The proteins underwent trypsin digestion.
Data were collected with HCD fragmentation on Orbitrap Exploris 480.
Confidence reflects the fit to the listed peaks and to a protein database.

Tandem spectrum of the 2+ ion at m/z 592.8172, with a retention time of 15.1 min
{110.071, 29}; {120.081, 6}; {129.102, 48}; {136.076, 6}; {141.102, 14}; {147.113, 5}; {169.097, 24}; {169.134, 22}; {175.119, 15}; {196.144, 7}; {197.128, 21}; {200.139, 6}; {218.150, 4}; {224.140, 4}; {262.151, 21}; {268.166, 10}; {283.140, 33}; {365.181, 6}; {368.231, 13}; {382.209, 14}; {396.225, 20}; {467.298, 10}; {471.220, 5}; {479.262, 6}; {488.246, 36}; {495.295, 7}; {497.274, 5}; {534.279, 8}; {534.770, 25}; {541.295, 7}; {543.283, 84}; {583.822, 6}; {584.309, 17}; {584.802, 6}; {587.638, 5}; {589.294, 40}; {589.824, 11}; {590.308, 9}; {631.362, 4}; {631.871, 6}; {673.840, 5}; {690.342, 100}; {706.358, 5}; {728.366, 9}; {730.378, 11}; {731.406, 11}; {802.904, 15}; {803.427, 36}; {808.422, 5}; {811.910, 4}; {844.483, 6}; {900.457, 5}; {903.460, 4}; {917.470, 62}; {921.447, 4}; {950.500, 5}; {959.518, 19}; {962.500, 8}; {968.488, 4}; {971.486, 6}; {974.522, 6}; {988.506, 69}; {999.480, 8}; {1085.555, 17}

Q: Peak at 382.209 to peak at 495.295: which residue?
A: A difference of 113.086 is observed; it matches leucine or isoleucine (L/I), residue mass 113.084.

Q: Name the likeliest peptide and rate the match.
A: VPANLTTPESR
Match confidence: 99%

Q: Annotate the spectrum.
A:
int. PA-CO 141.102
int. PA 169.097
a2 169.134
y1 175.119
b2 197.128
y2 262.151
b3 268.166
int. PAN 283.140
b4-NH3 365.181
b4 382.209
int. PANL 396.225
a5 467.298
y4-NH3 471.220
y4 488.246
b5 495.295
int. PANLT 497.274
y10-H2O(2+) 534.279
y10-NH3(2+) 534.770
y10(2+) 543.283
precursor-NH3(2+) 584.309
y5 589.294
y6 690.342
y7 803.427
y8 917.470
y9-NH3 971.486
y9 988.506
y10 1085.555

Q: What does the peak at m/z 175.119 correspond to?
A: The peak at m/z 175.119 is assigned to y1, which represents the last residue (R), charge 1+.

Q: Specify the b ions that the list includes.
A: b2, b3, b4 and b5.

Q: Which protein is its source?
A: Sodium ion-translocating decarboxylase, beta subunit (Amuc_0204, B2UM99), residues 107 to 117.

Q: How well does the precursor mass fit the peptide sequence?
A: m/z (calc) = 592.8171; error = +0.1 ppm.